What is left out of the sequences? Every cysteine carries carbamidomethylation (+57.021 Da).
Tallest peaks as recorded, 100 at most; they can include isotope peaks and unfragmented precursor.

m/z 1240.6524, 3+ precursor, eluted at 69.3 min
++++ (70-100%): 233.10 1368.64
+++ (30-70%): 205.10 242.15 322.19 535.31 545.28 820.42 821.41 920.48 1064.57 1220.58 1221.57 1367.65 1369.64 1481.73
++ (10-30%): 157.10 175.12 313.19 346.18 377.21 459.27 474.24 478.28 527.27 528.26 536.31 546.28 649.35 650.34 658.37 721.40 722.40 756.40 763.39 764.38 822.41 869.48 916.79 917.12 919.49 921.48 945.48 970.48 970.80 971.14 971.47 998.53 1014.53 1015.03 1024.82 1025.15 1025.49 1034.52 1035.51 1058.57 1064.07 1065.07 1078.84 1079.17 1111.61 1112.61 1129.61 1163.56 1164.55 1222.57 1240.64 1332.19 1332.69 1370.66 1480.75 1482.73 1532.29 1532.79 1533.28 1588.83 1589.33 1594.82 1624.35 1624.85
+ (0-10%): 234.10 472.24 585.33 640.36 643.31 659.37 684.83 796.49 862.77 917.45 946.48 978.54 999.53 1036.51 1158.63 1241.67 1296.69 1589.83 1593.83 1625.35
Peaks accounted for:
  157.10 VG internal
  175.12 y1
  205.10 a2
  233.10 b2
  234.10 b2+i
  242.15 IQ internal
  313.19 IQA internal
  322.19 y2
  346.18 b3
  474.24 b4
  478.28 y4
  527.27 b5-H2O
  528.26 b5-NH3
  535.31 y5
  536.31 y5+i
  545.28 b5
  546.28 b5+i
  640.36 b6-H2O
  649.35 y6
  658.37 b6
  659.37 b6+i
  763.39 y7
  820.42 y8
  919.49 y9
  945.48 b9
  946.48 b9+i
  1014.53 b19^2
  1015.03 b19^2+i
  1034.52 y10
  1058.57 b10
  1064.07 b20^2
  1064.57 b20^2+i
  1065.07 b20^2+2i
  1111.61 b21-H2O^2
  1129.61 b11
  1163.56 y11
  1220.58 y12
  1240.64 parent^3
  1367.65 y13
  1368.64 y13+i
  1369.64 y13+2i
  1370.66 y13+3i
  1480.75 y14
  1593.83 y15
  1594.82 y15+i
Best candidate: TMIQAITDALALELGKDENVLIFGEDVGNNGGVFR (confident)
Molecular formula: C163H263N43O54S; Explained intensity: 56%; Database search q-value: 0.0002; Protein: Alpha-ketoacid dehydrogenase subunit beta (RAK27_16745, A0AAW9KDU2); Protein positions: 5-39

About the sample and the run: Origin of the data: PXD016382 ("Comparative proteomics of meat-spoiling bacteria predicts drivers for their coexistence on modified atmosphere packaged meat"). Conditions of this sample: material: bacterial cells; medium: meat simulation medium; time: exponential growth phase. The protein sample was treated with trypsin for digestion. Acquired on Q Exactive HF-X with HCD.